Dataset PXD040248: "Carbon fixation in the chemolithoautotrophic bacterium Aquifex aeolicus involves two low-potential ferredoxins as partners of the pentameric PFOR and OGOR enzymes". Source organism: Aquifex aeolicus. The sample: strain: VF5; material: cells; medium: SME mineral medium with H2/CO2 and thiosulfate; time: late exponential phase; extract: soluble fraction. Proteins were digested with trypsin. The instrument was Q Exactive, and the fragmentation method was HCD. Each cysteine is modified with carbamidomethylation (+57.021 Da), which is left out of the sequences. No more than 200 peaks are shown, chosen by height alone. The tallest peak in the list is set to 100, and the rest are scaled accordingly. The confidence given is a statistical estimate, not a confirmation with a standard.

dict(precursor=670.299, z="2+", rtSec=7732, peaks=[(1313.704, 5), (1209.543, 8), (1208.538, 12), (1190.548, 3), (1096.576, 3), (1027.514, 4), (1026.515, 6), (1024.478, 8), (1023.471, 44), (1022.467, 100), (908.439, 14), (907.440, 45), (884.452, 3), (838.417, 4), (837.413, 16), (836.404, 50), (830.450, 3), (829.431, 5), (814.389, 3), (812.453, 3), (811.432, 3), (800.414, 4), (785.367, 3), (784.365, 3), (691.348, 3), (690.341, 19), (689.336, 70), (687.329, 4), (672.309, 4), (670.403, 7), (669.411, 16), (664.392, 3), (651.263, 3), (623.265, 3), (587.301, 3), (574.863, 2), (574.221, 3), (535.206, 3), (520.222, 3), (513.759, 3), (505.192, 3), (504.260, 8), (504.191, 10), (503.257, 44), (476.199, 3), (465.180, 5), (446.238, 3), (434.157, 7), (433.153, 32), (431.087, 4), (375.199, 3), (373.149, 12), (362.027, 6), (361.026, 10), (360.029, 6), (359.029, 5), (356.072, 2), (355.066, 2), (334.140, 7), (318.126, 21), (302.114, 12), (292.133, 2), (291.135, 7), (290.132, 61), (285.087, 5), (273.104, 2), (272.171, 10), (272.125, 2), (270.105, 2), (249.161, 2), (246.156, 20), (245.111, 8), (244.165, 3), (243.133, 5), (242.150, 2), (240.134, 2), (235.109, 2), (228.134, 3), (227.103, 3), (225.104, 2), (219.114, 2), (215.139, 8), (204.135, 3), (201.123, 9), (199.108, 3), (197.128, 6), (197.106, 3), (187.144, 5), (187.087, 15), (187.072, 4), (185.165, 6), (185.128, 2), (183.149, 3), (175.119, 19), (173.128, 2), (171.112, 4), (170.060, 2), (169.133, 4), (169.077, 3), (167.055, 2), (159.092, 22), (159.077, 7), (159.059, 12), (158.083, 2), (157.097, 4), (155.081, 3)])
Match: MWDAFWGAEAR (confidence 99%)
Modifications: none | Elemental formula: C62H82N16O16S | Explained intensity: 71% | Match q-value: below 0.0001 | Species: Aquifex aeolicus
Fragment assignments: 175.119 y1 | 246.156 y2 | 375.199 y3 | 446.238 y4 | 503.257 y5 | 689.336 y6 | 836.404 y7 | 907.440 y8 | 1022.467 y9 | 1208.538 y10 | 318.126 b2 | 433.153 b3 | 504.191 b4 | 651.263 b5 | 672.309 y6-NH3 | 1190.548 y10-H2O | 290.132 a2 | 476.199 a4 | 623.265 a5 | 159.077 int. DA-CO | 187.072 int. DA | 219.114 int. AF | 272.125 int. AEA | 302.114 int. WD | 334.140 int. DAF | 373.149 int. WDA | 520.222 int. WDAF | 159.092 W immonium | 291.135 a2 13C | 434.157 b3 13C | 504.260 y5 13C | 505.192 b4 13C | 690.341 y6 13C | 691.348 y6 13C2 | 837.413 y7 13C | 838.417 y7 13C2 | 908.439 y8 13C | 1023.471 y9 13C | 1024.478 y9 13C2 | 1209.543 y10 13C